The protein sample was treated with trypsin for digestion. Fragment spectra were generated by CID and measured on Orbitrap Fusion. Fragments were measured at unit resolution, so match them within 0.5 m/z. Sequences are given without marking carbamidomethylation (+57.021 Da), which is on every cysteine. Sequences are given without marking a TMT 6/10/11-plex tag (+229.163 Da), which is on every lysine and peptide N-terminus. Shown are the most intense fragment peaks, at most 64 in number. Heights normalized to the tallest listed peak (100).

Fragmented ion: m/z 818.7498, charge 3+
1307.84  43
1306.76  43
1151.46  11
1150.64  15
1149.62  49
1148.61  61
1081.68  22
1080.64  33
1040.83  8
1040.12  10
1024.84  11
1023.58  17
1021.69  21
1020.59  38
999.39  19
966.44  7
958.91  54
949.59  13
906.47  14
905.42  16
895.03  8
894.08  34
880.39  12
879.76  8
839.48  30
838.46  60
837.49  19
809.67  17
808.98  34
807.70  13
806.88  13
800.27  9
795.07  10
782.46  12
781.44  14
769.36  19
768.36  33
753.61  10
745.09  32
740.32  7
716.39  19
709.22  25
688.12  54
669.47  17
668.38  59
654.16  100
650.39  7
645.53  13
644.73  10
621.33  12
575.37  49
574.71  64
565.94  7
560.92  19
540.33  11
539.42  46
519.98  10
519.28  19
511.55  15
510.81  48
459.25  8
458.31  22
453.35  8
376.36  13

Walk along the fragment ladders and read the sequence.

With m/z 818.7498 and charge 3+, the precursor has a neutral mass of 2453.228 Da.

y ladder as read from the C-terminus, with water plus a proton (19.018) as the base:
y1 376.36: +357.34 = K(+229.16)
y2 539.42: +163.06 = Y
y3 668.38: +128.96 = E
y4 781.44: +113.06 = L/I
y5 838.46: +57.02 = G
y6 966.44: +127.98 = Q
y7 1023.58: +57.14 = G
y8 1080.64: +57.06 = G
y10 1306.76: +226.12 = a mass that would fit E + P, or L/I + L/I
How far from the last y ion to MH+? 1147.47 = a stretch that the mass alone does not identify

The b ladder begins at 1.007 (a proton) and is read from the N-terminus:
b2 458.31: +457.30 = a mass that would fit D + L/I, or E + V, or M + P, or N + N, after taking off the terminal +229.16
b3 621.33: +163.02 = Y
b4 768.36: +147.03 = F
b5 905.42: +137.06 = H
b6 1020.59: +115.17 = D
b7 1148.61: +128.02 = Q

What the steps support is [457.30 Da]YFHDQ[226.12 Da]GGQGLEYK; they leave the rest open. L is written for L/I.

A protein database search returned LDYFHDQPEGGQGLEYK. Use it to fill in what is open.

The gap of 457.30 is (tmt)-LD, calculated 457.274.
The gap of 226.12 is PE, calculated 226.095.
Total: 2453.227 Da calculated, 2453.228 Da from the precursor.

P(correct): 99%
Labelled peaks: y1 (376.36), b5²⁺ (453.35), b2 (458.31), b2 iso1 (459.25), b6²⁺ (510.81), y2 (539.42), y2 iso1 (540.33), b7-H2O²⁺ (565.94), b3 (621.33), y3-H2O (650.39), y10²⁺ (654.16), y3 (668.38), y3 iso1 (669.47), b9²⁺ (688.12), b10²⁺ (716.39), b11²⁺ (745.09), b4 (768.36), b4 iso1 (769.36), y4 (781.44), b12²⁺ (808.98), b13²⁺ (837.49), y5 (838.46), y5 iso1 (839.48), b14²⁺ (894.08), b5 (905.42), y6-NH3 or b15-H2O²⁺ (949.59), b15²⁺ (958.91), y6 (966.44), y15²⁺ (999.39), b6 (1020.59), b6 iso1 (1021.69), y7 (1023.58), b16²⁺ (1040.12), y8 (1080.64), y8 iso1 (1081.68), b7 (1148.61), b7 iso1 (1149.62), y10 (1306.76), y10 iso1 (1307.84)